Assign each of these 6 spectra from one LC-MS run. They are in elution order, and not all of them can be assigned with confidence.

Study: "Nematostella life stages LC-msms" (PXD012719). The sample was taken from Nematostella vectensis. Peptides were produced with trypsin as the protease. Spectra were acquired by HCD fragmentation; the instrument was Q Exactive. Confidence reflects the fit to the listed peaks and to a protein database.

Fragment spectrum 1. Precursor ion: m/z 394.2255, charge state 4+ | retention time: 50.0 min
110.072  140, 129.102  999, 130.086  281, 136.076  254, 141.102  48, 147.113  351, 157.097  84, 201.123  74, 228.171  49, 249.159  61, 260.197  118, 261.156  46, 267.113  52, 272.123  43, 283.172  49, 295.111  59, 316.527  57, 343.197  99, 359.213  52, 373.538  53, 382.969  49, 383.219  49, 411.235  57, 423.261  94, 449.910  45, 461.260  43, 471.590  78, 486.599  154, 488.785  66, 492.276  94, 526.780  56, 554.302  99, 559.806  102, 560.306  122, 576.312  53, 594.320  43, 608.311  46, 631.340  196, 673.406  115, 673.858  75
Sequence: VKDIH[+57.0215]EKIMYIK [outside chance, 35%]; else VKDIHEK[+57.0215]IMYIK [outside chance, 30%]; else VKDIHE[+57.0215]KIMYIK [outside chance, 5%]
The peaks do not settle the modification site.
Marked peaks (top candidate): y1-H2O 129.102 | y1 147.113 | y1-NH3 130.086 | Imm-Y 136.076 | Imm-H 110.072 | y8^2+ isotope 560.306 | y2 260.197 | y8^2+ 559.806 | b3 343.197 | y4 554.302 | y3 423.261 | y11^3+ 492.276 | y10^2+ 673.858 | internal MY 295.111 | y9^3+ 411.235 | b9^2+ 576.312 | y8^3+ 373.538 | b2 228.171

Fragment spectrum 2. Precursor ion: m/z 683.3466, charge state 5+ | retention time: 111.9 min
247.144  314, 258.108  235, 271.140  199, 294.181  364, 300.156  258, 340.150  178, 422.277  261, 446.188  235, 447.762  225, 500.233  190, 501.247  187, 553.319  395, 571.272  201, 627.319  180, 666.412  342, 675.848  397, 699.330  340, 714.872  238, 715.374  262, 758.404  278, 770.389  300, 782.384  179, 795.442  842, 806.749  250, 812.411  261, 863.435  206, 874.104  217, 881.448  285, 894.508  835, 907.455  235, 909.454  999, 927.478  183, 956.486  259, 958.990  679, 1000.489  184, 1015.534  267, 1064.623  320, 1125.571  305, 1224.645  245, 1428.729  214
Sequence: TSQEVFVMAPHSKDPSIQGFC[+57.0215]GIVEIMKFK via the M+2 peak [probable, 90%]
Explained intensity: 50%; Species: Nematostella vectensis
Marked peaks: y6 795.442 | y7 894.508 | y4 553.319 | y2 294.181 | y5 666.412 | y9 1064.623 | internal VF 247.144 | y13-NH3^2+ 770.389 | y12^2+ isotope 715.374 | y3 422.277 | y21^3+ 806.749 | y10 1224.645 | y12^2+ 714.872 | b4 446.188 | internal QE 258.108 | y7^2+ 447.762 | y23^3+ 874.104 | y12 1428.729 | y16^2+ 927.478

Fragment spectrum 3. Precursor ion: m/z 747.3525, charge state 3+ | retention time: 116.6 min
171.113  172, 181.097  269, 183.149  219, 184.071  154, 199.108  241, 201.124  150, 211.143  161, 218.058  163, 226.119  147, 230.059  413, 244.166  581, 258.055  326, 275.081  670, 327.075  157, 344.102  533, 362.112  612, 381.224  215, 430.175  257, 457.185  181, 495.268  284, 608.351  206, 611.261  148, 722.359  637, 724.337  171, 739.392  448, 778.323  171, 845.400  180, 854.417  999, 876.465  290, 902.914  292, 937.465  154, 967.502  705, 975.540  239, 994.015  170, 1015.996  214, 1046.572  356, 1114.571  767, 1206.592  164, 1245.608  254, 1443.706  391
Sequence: C[+57.0215]NSLYGTPTMFIDMLNHPK via the M+1 peak [secure, 99%]
Explained intensity: 69%; Species: Nematostella vectensis
Marked peaks: y7 854.417 | y9 1114.571 | y8 967.502 | b2 275.081 | y12^2+ 722.359 | b3 362.112 | y2 244.166 | b3-H2O 344.102 | y6 739.392 | y12 1443.706 | b2-NH3 258.055 | y4 495.268 | internal TP-H2O 181.097 | y10 1245.608 | internal TP 199.108 | y3 381.224 | y5 608.351 | b4-H2O 457.185 | internal TP-CO 171.113 | b7-H2O 778.323 | internal SL 201.124

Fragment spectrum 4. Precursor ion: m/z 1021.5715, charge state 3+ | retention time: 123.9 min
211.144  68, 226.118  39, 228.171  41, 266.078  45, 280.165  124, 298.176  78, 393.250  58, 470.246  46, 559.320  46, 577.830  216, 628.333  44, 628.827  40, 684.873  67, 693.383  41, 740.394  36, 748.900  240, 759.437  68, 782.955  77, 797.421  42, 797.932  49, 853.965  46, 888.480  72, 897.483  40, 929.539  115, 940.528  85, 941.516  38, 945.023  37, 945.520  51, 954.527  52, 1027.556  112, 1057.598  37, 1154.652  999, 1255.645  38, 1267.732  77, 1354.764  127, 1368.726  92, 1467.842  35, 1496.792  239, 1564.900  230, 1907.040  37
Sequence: KVFTLDHVSPMLQPLSLPQGLTVAEALR via the M+2 peak [secure, 99%]
Explained intensity: 92%; Species: Nematostella vectensis
Marked peaks: y11 1154.652 | b13^2+ 748.900 | b13 1496.792 | y15 1564.900 | y11^2+ 577.830 | y13 1354.764 | y5^2+ 280.165 | y9 929.539 | b9 1027.556 | b12 1368.726 | b8 940.528 | internal PLS 298.176 | y15^2+ 782.955 | y12 1267.732 | b16-H2O^2+ 888.480 | b2-NH3 211.144 | y7 759.437 | b12^2+ 684.873 | b17-NH3^2+ 945.520 | internal PMLQ 470.246 | y5 559.320 | b15^2+ 853.965 | b11^2+ 628.333 | b14^2+ 797.421 | b2 228.171 | b16^2+ 897.483 | internal QP 226.118 | b11 1255.645 | b17-H2O^2+ 945.023 | y10 1057.598 | b17 1907.040 | b13-NH3^2+ 740.394 | y14 1467.842

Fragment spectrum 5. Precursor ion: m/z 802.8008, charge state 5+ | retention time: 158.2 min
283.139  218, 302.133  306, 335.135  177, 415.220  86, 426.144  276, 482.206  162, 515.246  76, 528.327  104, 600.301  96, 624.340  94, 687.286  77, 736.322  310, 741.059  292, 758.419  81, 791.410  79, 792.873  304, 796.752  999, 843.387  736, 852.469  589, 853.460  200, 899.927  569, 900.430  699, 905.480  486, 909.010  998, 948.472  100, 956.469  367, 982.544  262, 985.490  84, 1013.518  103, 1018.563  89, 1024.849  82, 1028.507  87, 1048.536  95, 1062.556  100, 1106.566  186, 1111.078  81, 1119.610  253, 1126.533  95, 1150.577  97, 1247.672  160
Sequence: TAELFMMITETSKTDLTALILTLC[+57.0215]NAPDKVHDMER via the M+1 peak [probable, 90%]
Explained intensity: 42%; Species: Nematostella vectensis
Marked peaks: y14^2+ 843.387 | y15^2+ isotope 900.430 | y15^2+ 899.927 | y16^2+ 956.469 | y12^2+ 736.322 | b3 302.133 | b14^2+ 792.873 | internal NAP 283.139 | b17-H2O^2+ 948.472 | y28^3+ 1062.556 | y15^3+ 600.301 | y18^2+ 1048.536 | y9 1126.533 | b4 415.220 | y27^3+ 1024.849 | y5 687.286 | y8^2+ 515.246

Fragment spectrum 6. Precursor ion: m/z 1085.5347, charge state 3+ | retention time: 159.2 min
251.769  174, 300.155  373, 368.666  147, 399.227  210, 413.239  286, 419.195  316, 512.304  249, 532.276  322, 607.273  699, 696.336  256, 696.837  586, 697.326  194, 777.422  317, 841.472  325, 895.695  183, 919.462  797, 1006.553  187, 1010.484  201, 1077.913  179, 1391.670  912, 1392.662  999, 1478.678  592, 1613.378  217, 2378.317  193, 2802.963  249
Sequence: ADILVSELLGSFGDNELSPEC[+57.0215]LDGAQNFLK via the M+3 peak [uncertain, 60%]
Marked peaks: y12 isotope 1392.662 | y12 1391.670 | y13 1478.678 | y12^2+ isotope 696.837 | b3 300.155 | b8 841.472 | y7 777.422 | b4 413.239 | y12^2+ 696.336 | b5 512.304